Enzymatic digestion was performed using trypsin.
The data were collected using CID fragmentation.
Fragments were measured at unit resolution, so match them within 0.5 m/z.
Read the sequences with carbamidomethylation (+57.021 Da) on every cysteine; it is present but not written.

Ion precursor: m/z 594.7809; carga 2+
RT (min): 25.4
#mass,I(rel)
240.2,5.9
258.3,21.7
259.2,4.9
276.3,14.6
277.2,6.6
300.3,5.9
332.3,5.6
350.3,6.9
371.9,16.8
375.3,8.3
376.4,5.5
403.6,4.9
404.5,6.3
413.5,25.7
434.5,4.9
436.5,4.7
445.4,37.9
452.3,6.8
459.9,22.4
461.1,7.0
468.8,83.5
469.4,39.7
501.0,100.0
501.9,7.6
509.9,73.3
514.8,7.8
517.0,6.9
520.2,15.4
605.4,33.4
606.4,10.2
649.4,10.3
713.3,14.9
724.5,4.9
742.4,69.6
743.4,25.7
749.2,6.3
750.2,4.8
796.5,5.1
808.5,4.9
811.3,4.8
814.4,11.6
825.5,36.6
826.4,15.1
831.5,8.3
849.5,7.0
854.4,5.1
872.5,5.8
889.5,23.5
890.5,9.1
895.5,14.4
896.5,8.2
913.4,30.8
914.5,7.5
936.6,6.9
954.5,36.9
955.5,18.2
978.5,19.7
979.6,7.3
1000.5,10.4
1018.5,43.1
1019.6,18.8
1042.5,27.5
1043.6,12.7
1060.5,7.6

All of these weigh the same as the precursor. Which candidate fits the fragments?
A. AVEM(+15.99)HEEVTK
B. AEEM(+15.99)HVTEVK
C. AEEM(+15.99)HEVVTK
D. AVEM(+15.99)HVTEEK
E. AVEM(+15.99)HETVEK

Answer: E, AVEM(+15.99)HETVEK. Matched fragment ions of the b and y series: 10 for A, 4 for B, 3 for C, 11 for D and 14 for E.

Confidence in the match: 99%
Labelled peaks: y2-H2O = 258.3 | y2 = 276.3 | b3 = 300.3 | y6++ = 371.9 | y3 = 375.3 | y7++ = 445.4 | y8++ = 509.9 | y5 = 605.4 | y5 iso1 = 606.4 | b6 = 713.3 | y6-H2O = 724.5 | y6 = 742.4 | y6 iso1 = 743.4 | b7-H2O = 796.5 | b7 = 814.4 | y7-NH3 = 872.5 | y7 = 889.5 | y7 iso1 = 890.5 | b8-H2O = 895.5 | b8-H2O iso1 = 896.5 | b8 = 913.4 | b8 iso1 = 914.5 | y8-H2O = 1000.5 | y8 = 1018.5 | y8 iso1 = 1019.6 | b9 = 1042.5 | b9 iso1 = 1043.6